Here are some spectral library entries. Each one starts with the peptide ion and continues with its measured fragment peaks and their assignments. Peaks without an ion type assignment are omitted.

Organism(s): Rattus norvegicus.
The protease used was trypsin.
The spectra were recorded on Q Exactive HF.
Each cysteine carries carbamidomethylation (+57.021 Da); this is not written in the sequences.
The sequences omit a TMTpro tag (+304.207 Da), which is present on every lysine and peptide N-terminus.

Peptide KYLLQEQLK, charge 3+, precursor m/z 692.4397
[
(305.214 283) intact tag
(450.793 73) b_2^2+
(451.320 999) y_1
(564.404 150) y_2
(674.453 126) y_3-H2O
(737.516 127) b_1
(821.505 151) y_4
(949.567 145) y_5
(985.668 80) a_3
(1013.664 351) b_3
(1062.649 106) y_6
(1126.748 194) b_4
(1254.807 171) b_5
(1511.907 191) b_7
(1624.990 77) b_8
(2075.300 252) p
]
Reliability: 99%